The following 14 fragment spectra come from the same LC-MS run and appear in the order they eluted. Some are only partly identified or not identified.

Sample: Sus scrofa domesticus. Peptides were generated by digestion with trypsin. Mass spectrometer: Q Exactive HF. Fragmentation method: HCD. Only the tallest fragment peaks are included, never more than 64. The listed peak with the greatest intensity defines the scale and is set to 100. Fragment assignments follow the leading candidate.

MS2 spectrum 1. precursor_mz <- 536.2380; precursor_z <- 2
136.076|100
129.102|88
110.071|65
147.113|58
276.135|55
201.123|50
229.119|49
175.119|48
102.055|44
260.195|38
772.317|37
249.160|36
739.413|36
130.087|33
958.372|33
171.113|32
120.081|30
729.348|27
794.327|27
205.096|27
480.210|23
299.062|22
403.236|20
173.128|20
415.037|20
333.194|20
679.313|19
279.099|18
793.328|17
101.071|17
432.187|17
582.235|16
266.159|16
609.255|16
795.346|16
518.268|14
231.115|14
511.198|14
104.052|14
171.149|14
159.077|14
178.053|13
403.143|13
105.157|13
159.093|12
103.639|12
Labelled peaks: y1 +K (147.113); y4 +DMS (480.210); y5 +E (609.255); y6 +Y (772.317); y8 +GE (958.372); b2 +LG (171.113); y1-H2O (129.102); y1-NH3 (130.087); imm(E) (102.055); imm(M) (104.052); imm(Y) (136.076)
First choice: LGEYEDMSK
Match confidence: very strong
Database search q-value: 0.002
Protein match: Tubulin-folding cofactor B (TBCB, Q8HXL4)
Residues the ladder does not order: D6-S8

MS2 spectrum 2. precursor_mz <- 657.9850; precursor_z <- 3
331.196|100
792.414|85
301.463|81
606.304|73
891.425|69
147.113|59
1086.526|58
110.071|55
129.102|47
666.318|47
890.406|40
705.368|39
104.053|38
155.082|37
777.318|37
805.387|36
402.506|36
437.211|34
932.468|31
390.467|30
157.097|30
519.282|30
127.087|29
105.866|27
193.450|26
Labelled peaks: y1 +K (147.113); y3 +PS (331.196); y5 +TS (519.282); y6 +S (606.304); y7 +V (705.368); y8 +S (792.414); b7 (666.318); b10 +PAG (891.425); y1-H2O (129.102); y10-H2O (932.468); b10-H2O^2 (437.211); a2 (157.097); imm(M) (104.053); imm(H) (110.071)
First choice: SPLSHGSPAGMGTSVSTSPSK
Match confidence: strong
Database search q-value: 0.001
Residues the ladder does not order: S1-S7, P8-G10, M11-T13, T17-S18, P19-S20

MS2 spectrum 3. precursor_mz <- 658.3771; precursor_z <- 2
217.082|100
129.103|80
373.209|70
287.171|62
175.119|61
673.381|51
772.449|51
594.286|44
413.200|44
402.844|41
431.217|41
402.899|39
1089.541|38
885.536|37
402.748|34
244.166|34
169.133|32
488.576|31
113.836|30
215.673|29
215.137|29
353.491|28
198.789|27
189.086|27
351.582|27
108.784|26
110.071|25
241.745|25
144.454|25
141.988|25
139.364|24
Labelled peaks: y3 +PEK (373.209); y6 +ATK (673.381); y7 +V (772.449); y8 +L (885.536); b2 +SE (217.082); b4 +IT (431.217); y1-H2O (129.103); b4-H2O (413.200); a2 (189.086)
First choice: SEITLVATKPEK
Match confidence: strong
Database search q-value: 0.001
Residues the ladder does not order: S1-E2, I3-T4, A7-K9, P10-K12

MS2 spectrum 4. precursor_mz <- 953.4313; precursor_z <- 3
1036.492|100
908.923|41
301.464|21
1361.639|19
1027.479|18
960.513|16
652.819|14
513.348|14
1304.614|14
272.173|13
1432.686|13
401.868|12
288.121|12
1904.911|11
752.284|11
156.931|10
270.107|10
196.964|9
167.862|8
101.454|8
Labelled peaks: y2 +PR (272.173); y4 +KL (513.348); y9 (960.513); y12 +PSC[Carbamidomethyl] (1304.614); y12^2 (652.819); y13 +G (1361.639); y14 +A (1432.686); y18^2 (908.923); y21^2 +PGT (1036.492); b3 +GTE (288.121); y21-H2O^2 (1027.479); b3-H2O (270.107)
First choice: GTEAGQGGEPGTPTGEAGPSC[Carbamidomethyl]SSASDKLPR
Match confidence: strong
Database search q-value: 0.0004
Protein match: Protein phosphatase 1G (PPM1G, A0A0B8S028)
Residues the ladder does not order: G1-E3, A4-E9, P10-T12, P13-E16, P19-C21, S22-D26, K27-L28, P29-R30

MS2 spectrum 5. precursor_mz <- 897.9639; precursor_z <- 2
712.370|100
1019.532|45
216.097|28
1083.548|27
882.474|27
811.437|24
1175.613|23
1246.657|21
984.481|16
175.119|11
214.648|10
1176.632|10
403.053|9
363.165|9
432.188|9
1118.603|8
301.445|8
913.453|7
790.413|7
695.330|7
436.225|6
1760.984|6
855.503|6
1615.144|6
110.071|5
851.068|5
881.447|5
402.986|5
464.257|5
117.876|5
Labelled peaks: y1 +R (175.119); y7 (712.370); y8 +V (811.437); y9 +A (882.474); y10 +H (1019.532); y11 +V (1118.603); y12 +G (1175.613); y13 +A (1246.657); y16^2 +FSV (790.413); b2 +SQ (216.097); b3 +F (363.165); b9 (913.453); b10 +A (984.481); b11 +V (1083.548); b4-H2O (432.188); imm(H) (110.071)
First choice: SQFSVAGVHAVPGSPQAR
Match confidence: very strong
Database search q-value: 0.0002
Residues the ladder does not order: S1-Q2, S4-V5, P12-A17

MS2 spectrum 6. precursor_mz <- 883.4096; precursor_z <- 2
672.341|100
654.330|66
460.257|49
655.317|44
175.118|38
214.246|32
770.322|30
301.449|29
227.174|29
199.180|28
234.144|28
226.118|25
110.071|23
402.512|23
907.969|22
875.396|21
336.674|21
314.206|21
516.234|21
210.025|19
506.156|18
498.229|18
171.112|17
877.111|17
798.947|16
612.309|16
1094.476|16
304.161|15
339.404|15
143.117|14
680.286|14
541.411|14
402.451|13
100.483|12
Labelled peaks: y1 +R (175.118); y2 +E (304.161); y3 +R (460.257); y5 +PD (672.341); y12^2 (770.322); b2 +LL (227.174); b3 +S (314.206); b9 (1094.476); y5-H2O (654.330); y5-NH3 (655.317); a2 (199.180); int. PDRE (498.229); int. C[Carbamidomethyl]TED (506.156)
First choice: LLSFQC[Carbamidomethyl]TEDPDRER
Match confidence: strong
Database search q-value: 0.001
Residues the ladder does not order: F4-D9, P10-D11

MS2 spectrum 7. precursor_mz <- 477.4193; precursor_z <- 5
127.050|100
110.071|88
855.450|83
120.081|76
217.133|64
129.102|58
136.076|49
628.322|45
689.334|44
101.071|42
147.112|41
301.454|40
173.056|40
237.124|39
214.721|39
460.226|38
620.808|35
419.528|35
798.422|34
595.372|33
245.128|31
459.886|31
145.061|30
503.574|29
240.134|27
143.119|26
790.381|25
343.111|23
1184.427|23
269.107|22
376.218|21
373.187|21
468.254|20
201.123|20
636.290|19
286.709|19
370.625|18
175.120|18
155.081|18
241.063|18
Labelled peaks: y1 +K (147.112); y3 +TQ (376.218); y6 +NHY (790.381); y10^2 (620.808); y11^2 +H (689.334); y11^3 (459.886); y12^3 +M (503.574); b2 +GD (173.056); y1-H2O (129.102); a2 (145.061); int. PFQ (373.187); imm(Q) (101.071); imm(H) (110.071); imm(F) (120.081); imm(Y) (136.076)
First choice: GDPFQC[Carbamidomethyl]AVMHEALHNHYTQK
Match confidence: strong
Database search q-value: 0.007
Residues the ladder does not order: G1-D2, P3-V8, E11-H14, N15-Y17, T18-Q19

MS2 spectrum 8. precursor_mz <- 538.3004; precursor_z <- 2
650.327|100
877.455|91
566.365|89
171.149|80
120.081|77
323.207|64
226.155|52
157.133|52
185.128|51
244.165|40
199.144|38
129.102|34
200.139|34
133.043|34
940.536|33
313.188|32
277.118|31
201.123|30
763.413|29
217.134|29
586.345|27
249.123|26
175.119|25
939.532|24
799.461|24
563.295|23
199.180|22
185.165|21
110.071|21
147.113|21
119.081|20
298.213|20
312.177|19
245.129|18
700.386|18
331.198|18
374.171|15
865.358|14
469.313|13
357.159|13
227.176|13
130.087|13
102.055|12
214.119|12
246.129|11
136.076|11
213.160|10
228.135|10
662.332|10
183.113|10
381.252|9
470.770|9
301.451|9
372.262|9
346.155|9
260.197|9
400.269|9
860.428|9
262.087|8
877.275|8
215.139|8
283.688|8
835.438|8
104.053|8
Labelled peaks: y1 +R (175.119); y5 (563.295); y6 +S (650.327); y7 +I (763.413); y8 +N (877.455); b2 +VV (199.144); b3 +N (313.188); y3-NH3 (346.155); y8-NH3 (860.428); a2 (171.149); imm(M) (104.053)
First choice: VVNISSIMGR
Match confidence: very strong
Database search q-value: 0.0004
Residues the ladder does not order: S6-G9

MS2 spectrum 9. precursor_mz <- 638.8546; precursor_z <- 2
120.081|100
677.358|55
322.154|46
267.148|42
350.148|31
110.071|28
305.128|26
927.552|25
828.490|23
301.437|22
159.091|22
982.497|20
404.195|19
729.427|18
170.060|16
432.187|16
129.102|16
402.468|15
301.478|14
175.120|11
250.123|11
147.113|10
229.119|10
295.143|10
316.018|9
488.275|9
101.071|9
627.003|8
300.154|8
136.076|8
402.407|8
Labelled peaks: y1 +K (147.113); y5 (488.275); y8 +GLA (729.427); y9 +V (828.490); y10 +V (927.552); b2 +WY (350.148); y1-H2O (129.102); a2 (322.154); imm(Y) (136.076); imm(W) (159.091)
First choice: WYVVGLAGNAVK
Match confidence: strong
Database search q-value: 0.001
Residues the ladder does not order: W1-Y2, G5-A7, G8-V11

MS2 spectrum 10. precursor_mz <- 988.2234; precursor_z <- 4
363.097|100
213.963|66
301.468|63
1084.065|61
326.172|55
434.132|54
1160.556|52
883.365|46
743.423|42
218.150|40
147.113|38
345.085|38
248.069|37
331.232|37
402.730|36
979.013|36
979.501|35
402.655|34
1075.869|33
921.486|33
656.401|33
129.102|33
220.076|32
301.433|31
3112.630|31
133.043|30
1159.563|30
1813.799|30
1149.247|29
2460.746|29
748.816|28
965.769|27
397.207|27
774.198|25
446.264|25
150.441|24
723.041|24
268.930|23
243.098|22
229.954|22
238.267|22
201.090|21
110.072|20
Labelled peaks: y1 +K (147.113); y2 +A (218.150); y3 +L (331.232); y4 +D (446.264); y6 +PL (656.401); y7 +S (743.423); y17^2 (921.486); y18^2 +D (979.013); y20^2 +PL (1084.065); y20^3 (723.041); y30^3 (1075.869); y32^3 +GY (1149.247); b2 +C[Carbamidomethyl]S (248.069); b3 +D (363.097); b4 +A (434.132); b14^2 (748.816); y1-H2O (129.102); b3-H2O (345.085); b17-H2O^2 (883.365); a1 (133.043); a2 (220.076); int. PLD (326.172); int. PLDA (397.207); imm(H) (110.072)
First choice: C[Carbamidomethyl]SDAAGYPHATHDLEGTPLDAYSIQGQHTISPLDLAK
Match confidence: strong
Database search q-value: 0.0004
Protein match: Poly(rC) binding protein 1 (PCBP1, A0A8D1RAQ4)
Residues the ladder does not order: C1-S2, G6-Y7, P8-L14, E15-T17, P18-L19, A21-I30, P32-L33

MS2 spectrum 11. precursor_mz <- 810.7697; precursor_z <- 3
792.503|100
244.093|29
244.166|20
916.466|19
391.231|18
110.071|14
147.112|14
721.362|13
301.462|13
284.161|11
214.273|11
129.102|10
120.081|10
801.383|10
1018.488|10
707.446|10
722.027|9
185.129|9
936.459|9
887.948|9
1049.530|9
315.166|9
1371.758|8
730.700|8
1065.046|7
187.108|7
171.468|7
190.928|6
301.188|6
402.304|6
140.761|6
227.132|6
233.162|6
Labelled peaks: y1 +K (147.112); y3 +PG (301.188); y7 (721.362); y10 +GAS (936.459); y11 +L (1049.530); y19^2 (887.948); y20^2 +G (916.466); y1-H2O (129.102); y2-NH3 (187.108); b3-H2O (284.161); int. LGGS (315.166); imm(F) (120.081)
First choice: STLALLGGSRPAGSLLGASEFSGPGK
Match confidence: strong
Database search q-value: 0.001
Residues the ladder does not order: S1-L6, G8-L15, G17-S19, E20-G23, P24-G25

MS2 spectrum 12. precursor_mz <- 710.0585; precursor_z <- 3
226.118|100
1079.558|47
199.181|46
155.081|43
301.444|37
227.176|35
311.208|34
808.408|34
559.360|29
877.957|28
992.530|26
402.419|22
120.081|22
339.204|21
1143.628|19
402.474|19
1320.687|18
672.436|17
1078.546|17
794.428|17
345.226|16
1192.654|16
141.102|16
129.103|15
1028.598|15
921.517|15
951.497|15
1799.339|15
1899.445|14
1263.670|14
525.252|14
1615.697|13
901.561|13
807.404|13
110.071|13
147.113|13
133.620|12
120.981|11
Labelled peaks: y3 +IGR (345.226); y5 +TI (559.360); y6 +I (672.436); y9 +QDL (1028.598); y10 +D (1143.628); y16^2 (877.957); y17^2 +F (951.497); b2 +II (227.176); a2 (199.181); imm(F) (120.081)
First choice: IIFPAAEDKDQDLITIIGR
Match confidence: strong
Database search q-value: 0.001
Protein match: Vigilin (HDLBP, A0A0B8S073)
Residues the ladder does not order: P4-K9, Q11-L13, T15-I16, I17-R19

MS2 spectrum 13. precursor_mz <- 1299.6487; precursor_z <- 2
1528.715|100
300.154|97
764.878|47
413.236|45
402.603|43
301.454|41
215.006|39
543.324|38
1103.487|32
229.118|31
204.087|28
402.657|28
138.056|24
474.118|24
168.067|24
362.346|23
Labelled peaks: y5 (543.324); y14 (1528.715); y14^2 (764.878); b2 +DL (229.118); b3 +A (300.154); b4 +I (413.236)
First choice: DLAIQLGMLDPAEKDEQGMPVTAR
Match confidence: weak

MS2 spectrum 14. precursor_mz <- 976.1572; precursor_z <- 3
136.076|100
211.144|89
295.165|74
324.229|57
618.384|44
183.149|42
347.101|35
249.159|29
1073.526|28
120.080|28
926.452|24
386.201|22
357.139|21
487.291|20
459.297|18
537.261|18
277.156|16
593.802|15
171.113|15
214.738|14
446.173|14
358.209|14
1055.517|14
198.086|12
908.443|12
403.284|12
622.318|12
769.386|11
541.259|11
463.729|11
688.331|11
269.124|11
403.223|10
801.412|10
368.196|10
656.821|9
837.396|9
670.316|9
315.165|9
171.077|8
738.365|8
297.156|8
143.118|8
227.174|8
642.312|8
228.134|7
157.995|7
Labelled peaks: y2 +YI (295.165); y5 +PLL (618.384); b2 +VA (171.113); b3 +G (228.134); b4 +S (315.165); b5 +A (386.201); b11 (926.452); b12 +F (1073.526); y2-H2O (277.156); b4-H2O (297.156); b5-H2O (368.196); b10-H2O (837.396); b11-H2O (908.443); b12-H2O (1055.517); a2 (143.118); a5 (358.209); int. PL-CO (183.149); int. PL (211.144); int. LL (227.174); int. PLL (324.229); int. C[Carbamidomethyl]GE (347.101); int. PSGD (357.139); int. C[Carbamidomethyl]GEV (446.173); int. PLLY (487.291); int. PSGDLA (541.259); imm(F) (120.080); imm(Y) (136.076)
First choice: VAGSAPSGDLAFLGSTMSTLC[Carbamidomethyl]GEVPLLYI
Match confidence: strong
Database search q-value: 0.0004
Residues the ladder does not order: V1-A2, P6-A11, L13-V24, P25-L27, Y28-I29